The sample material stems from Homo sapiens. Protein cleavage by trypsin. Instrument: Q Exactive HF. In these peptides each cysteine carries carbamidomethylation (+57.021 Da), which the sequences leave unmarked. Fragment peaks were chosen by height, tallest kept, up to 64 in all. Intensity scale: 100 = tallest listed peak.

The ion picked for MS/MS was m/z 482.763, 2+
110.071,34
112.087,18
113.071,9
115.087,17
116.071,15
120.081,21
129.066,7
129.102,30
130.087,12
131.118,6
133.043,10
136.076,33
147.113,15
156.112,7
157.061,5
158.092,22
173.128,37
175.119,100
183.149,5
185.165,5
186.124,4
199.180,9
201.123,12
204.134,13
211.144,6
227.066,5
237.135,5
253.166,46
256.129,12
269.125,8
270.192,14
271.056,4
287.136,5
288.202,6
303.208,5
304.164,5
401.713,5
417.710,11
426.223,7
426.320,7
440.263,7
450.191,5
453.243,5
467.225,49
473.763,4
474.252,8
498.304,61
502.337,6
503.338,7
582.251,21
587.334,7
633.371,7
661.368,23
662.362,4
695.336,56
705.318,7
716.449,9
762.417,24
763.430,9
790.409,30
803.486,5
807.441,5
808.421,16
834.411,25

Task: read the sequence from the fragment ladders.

The precursor appears at m/z 482.763 with charge 2+; its neutral mass is 963.511 Da.

y ladder as read from the C-terminus, with water plus a proton (19.018) as the base:
y1 175.119: +156.101 = R
y2 304.164: +129.045 = E
y3 467.225: +163.061 = Y
y4 582.251: +115.026 = D
y5 695.336: +113.085 = L/I
From the last y ion to the whole peptide (MH+): 269.18 = a gap that may be L/I + R (this step gives no order)

b-ion ladder, read starting at the N-terminus, from a single proton (1.007):
b2 270.192: +269.185 = a gap that may be L/I + R (this step gives no order)
b4 498.304: +228.112 = a gap that may be D + L/I, or E + V, or M + P (this step gives no order)
b5 661.368: +163.064 = Y
b6 790.409: +129.041 = E
Gap from the last b ion to MH+ - H2O: 156.10 = R

From these steps alone: [269.185 Da]LDYER. Read L as L or I.

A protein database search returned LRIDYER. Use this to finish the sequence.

269.185: LR, 269.185 by calculation
Total: 963.514 Da calculated, 963.511 Da from the precursor.

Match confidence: 99%
Peaks accounted for:
imm. R-NH3	112.087
imm. Y	136.076
y1-NH3	158.092
y1	175.119
b2-NH3	253.166
b2	270.192
y2-NH3	287.136
y2	304.164
y6-NH3++	417.710
y6++	426.223
y3	467.225
p-H2O++	473.763
p-NH3++	474.252
b4	498.304
y4	582.251
a5	633.371
b5	661.368
y5	695.336
a6	762.417
b6	790.409
y6-NH3	834.411